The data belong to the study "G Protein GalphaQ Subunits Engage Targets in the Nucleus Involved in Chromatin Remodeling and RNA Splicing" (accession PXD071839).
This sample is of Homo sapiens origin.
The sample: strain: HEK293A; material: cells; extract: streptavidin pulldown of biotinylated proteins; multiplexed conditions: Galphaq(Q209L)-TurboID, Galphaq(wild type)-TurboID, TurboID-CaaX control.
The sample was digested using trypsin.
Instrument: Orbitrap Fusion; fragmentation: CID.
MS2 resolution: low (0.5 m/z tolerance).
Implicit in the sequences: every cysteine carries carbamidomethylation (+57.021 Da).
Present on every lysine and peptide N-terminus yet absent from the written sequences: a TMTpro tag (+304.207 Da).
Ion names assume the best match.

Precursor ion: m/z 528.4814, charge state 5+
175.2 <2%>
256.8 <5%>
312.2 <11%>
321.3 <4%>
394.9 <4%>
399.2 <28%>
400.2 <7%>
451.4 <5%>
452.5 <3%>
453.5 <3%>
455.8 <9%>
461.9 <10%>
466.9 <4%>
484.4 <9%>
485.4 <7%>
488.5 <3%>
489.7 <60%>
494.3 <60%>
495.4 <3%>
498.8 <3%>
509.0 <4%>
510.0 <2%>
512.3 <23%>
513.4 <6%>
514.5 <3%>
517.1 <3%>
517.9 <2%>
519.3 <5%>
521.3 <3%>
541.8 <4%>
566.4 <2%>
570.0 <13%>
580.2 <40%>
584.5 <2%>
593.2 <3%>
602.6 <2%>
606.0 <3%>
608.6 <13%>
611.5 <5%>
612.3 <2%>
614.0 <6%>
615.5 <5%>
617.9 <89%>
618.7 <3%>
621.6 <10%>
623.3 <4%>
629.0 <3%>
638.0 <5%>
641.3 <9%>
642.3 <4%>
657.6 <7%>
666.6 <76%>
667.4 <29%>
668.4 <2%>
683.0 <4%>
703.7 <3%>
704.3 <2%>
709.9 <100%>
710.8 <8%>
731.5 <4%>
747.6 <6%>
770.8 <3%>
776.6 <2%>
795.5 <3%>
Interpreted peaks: y1+ +R 175.2, y2+ +H 312.2, y3+ +S 399.2, y4+ +L 512.3, y5+ +E 641.3, y10++ 638.0, y11+++ +K 570.0, b4+ 795.5, b9+++ 580.2, b10+++ +L 617.9, b12+++ +FE 709.9, y4-H2O+ 494.3, y5-H2O+ 623.3, b11+++ or b3+ 666.6, y3+ 13C 400.2, y4+ 13C 513.4, y5+ 13C 642.3
Putative peptide: VFDEHKEEDLFELSHR
Probability correct: 99%
Lower-ranked matches: -
Monoisotopic mass: 2637.3684 Da
Explained intensity: 62%
Protein match: Protein diaphanous homolog 3 (DIAPH3, Q9NSV4)
Protein positions: 391-406
Taxon: Homo sapiens